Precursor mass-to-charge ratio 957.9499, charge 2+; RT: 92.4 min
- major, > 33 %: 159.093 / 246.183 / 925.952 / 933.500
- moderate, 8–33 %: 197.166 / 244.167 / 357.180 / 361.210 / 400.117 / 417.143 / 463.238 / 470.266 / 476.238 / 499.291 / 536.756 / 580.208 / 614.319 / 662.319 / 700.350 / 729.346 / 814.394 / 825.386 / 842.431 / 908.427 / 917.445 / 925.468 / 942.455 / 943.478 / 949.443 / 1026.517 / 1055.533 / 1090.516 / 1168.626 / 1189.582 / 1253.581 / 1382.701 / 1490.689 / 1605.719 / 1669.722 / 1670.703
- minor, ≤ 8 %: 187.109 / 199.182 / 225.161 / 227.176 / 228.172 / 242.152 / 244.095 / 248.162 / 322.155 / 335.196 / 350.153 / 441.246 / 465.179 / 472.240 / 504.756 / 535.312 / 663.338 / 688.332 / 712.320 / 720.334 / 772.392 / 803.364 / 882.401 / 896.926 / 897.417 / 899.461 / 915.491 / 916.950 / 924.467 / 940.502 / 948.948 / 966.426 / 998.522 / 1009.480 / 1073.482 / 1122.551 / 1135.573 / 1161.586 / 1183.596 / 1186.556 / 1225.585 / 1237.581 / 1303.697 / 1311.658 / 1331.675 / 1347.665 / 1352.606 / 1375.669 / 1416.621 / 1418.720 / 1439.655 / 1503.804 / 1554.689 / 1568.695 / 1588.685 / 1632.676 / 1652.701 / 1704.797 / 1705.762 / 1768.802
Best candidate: KITDDDLTM[Carbamidomethyl]YWDDVK
Posterior probability: 10%
Close rivals: KITDDD[Carbamidomethyl]LTMYWDDVK (prob. 10%); KITDD[Carbamidomethyl]DLTMYWDDVK (prob. 5%); KITD[Carbamidomethyl]DDLTMYWDDVK (prob. 5%)
Observed mass: 1913.885 Da
Fragment assignments (first sequence):
imm W: 159.09
b2-NH3: 225.16
y2-H2O: 228.17
y2: 246.18
y3: 361.21
internal-WDD: 417.14
internal-YWD: 465.18
y4: 476.24
b9-H2O^2: 536.76
internal-YWDD: 580.21
y5: 662.32
b11^2: 720.33
y6: 825.39
p-H2O^2: 948.95
p-NH3^2: 949.44
b9-NH3: 1073.48
b9: 1090.52
a10: 1225.59
b10: 1253.58
b11: 1439.66
b12: 1554.69
b13-NH3: 1652.70
b13: 1669.72

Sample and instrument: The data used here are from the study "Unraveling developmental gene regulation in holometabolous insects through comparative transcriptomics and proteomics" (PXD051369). Biological source: Bombyx mori. Sample conditions: material: whole animal; time: egg, freshly laid (white); stage: egg. Digestion was done with trypsin. Tandem mass spectra were obtained on Orbitrap Exploris 480 by means of HCD fragmentation.